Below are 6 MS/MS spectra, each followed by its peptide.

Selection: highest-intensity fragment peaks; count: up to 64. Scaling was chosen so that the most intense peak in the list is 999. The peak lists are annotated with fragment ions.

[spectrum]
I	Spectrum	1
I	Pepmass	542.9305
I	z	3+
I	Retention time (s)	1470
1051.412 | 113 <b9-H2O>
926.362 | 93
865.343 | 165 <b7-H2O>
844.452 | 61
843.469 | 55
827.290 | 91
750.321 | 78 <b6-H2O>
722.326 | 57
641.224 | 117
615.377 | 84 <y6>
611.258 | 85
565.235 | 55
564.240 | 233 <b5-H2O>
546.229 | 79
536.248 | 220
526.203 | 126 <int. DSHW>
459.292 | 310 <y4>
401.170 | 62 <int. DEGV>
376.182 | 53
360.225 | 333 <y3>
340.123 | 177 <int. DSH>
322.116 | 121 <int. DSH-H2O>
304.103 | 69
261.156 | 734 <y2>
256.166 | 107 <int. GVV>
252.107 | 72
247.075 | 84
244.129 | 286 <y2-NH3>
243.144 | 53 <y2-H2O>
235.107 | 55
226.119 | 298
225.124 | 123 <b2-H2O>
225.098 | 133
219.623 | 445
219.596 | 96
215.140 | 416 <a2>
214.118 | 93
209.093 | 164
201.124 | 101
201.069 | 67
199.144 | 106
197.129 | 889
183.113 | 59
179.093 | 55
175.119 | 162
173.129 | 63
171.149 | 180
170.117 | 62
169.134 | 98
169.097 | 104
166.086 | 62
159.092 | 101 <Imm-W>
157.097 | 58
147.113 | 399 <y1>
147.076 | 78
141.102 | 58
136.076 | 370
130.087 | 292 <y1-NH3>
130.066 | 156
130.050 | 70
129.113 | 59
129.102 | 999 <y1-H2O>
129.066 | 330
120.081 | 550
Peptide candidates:
1. EIDSHWDEGVVVNK, 0.90
From protein: Mini-chromosome maintenance complex-binding protein, putative (PF3D7_1412100, Q8ILX3)
Measured neutral mass: 1625.770 Da

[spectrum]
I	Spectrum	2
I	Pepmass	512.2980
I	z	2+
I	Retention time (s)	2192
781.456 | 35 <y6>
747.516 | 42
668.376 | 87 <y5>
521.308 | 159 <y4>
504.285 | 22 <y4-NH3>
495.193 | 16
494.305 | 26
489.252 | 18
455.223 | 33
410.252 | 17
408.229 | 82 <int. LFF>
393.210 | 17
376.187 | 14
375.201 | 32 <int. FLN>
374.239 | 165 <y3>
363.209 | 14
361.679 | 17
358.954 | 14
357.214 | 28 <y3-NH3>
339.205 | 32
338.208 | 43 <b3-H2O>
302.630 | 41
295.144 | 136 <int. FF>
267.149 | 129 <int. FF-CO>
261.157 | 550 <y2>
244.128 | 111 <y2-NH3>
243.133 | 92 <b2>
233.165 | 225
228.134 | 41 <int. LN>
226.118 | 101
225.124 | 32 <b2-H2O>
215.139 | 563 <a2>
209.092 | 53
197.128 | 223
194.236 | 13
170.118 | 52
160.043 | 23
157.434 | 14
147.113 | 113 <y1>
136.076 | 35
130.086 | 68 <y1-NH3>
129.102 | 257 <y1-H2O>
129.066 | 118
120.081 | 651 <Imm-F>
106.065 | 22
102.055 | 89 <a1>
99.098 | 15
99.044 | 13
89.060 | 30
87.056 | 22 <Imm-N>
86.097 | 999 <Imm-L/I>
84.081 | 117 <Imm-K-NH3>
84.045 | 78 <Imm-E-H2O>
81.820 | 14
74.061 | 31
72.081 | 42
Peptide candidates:
1. EILFFLNK, 0.99
From protein: Fumarate hydratase (PF3D7_0927300, Q8I2N6)
Measured neutral mass: 1022.581 Da

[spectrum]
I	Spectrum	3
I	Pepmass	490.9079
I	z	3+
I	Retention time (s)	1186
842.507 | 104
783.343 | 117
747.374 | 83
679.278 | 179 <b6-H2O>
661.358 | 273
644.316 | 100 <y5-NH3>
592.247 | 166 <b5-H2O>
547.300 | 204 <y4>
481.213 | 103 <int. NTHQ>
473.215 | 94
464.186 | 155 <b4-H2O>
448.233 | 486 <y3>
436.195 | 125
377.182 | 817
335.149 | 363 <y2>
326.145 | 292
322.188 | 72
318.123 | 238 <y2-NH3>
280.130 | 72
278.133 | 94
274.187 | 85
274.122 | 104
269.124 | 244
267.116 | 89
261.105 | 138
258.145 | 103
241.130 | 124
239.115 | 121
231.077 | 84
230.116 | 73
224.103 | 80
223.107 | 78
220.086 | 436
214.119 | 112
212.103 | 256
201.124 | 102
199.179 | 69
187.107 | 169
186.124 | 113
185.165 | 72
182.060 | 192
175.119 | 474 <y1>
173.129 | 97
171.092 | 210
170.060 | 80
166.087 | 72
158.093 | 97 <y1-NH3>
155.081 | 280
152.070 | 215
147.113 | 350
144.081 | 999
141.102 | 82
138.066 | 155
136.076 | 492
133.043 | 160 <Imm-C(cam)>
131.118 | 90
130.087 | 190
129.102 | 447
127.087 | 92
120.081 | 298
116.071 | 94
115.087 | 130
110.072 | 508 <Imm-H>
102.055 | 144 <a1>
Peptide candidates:
1. ENTHQSLNVLC[Carbamidomethyl]R, 0.90
From protein: isoleucine--tRNA ligase (PF3D7_1332900, Q8IDZ9)
Measured neutral mass: 1469.702 Da

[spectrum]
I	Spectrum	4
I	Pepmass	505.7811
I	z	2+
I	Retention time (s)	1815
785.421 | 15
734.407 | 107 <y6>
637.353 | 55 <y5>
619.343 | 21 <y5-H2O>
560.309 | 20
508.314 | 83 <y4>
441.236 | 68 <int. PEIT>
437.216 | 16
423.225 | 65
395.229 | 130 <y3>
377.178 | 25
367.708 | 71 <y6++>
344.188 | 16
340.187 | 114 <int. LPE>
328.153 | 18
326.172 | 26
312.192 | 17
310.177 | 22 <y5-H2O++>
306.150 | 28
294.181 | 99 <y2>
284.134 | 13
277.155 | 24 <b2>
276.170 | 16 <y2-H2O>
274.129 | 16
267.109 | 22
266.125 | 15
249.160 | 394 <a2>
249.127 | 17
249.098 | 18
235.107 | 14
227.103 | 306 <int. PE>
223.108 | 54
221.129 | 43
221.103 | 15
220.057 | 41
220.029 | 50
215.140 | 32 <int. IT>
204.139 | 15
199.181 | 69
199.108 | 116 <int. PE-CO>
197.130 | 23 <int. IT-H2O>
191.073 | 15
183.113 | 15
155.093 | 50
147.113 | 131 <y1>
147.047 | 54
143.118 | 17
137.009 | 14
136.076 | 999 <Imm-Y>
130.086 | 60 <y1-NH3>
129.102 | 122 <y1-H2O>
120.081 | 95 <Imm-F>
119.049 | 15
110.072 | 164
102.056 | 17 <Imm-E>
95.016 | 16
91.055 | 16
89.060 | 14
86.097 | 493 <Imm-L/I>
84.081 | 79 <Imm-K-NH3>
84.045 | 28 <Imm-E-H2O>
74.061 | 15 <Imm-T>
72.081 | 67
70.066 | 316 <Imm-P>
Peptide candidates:
1. YLPEITFK, 0.99
From protein: Fumarate hydratase (PF3D7_0927300, Q8I2N6)
Measured neutral mass: 1009.548 Da

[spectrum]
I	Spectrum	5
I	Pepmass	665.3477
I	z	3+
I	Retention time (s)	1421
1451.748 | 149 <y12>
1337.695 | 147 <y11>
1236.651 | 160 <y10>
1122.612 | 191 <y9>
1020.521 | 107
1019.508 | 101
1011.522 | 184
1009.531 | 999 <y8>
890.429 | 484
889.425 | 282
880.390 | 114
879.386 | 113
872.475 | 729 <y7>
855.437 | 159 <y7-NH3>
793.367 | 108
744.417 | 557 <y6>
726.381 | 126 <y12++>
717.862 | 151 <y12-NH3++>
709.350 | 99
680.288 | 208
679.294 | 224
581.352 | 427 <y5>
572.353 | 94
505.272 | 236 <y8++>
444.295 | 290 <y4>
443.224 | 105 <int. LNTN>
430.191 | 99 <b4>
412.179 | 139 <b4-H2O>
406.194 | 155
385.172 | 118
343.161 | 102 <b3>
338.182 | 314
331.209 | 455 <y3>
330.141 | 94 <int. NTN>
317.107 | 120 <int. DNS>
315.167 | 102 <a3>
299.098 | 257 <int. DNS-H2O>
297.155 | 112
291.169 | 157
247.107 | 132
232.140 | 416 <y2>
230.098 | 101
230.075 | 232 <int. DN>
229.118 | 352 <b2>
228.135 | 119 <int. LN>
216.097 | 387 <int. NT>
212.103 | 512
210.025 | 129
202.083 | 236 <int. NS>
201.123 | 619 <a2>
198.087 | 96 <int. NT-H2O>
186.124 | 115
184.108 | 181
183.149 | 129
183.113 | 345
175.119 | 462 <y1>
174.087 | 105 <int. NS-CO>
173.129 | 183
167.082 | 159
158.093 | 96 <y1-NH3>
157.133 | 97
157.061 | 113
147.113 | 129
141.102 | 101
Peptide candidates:
1. IDNSLNTNIHQYHIVGR, 0.99
From protein: 60S ribosomal protein L18a (PF3D7_1341200, Q8IDS6)
Measured neutral mass: 1993.021 Da

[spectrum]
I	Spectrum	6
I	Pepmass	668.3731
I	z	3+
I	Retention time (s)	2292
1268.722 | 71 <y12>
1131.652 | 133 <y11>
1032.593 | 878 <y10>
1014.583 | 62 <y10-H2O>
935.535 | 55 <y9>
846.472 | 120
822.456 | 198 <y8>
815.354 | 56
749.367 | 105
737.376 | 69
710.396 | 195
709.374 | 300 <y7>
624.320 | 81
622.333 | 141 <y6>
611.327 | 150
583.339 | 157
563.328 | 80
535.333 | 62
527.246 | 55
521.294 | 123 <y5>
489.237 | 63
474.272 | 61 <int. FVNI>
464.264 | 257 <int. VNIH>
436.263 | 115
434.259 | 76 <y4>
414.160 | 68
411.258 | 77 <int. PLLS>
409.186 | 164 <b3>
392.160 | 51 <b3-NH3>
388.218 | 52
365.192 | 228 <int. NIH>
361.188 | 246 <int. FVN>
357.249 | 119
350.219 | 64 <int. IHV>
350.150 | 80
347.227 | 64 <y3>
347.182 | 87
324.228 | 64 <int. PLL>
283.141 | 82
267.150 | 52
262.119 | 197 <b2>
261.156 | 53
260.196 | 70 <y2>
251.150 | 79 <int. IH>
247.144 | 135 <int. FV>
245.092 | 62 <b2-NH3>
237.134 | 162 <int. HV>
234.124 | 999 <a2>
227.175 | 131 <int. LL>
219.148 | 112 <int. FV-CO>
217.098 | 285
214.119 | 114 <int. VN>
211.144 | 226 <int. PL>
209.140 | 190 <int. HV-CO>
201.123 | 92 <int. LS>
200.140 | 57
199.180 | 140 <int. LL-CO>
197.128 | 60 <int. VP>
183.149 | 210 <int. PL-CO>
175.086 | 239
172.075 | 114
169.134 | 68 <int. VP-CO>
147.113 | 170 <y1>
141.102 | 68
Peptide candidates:
1. NFFVNIHVPLLSTSSSIK, 0.99
From protein: Vesicle-fusing ATPase (PF3D7_0303000, O77313)
Measured neutral mass: 2002.097 Da

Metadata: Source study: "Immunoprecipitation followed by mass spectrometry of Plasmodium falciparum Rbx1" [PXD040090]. Biological source: Plasmodium falciparum 3D7. The sample: genotype: episomal PfRbx1-myc expression; treatment: Myc-Trap immunoprecipitation; extract: anti-Myc immunoprecipitate eluate. The proteins had been digested by trypsin. Fragmentation was carried out by HCD, with Q Exactive HF as the instrument.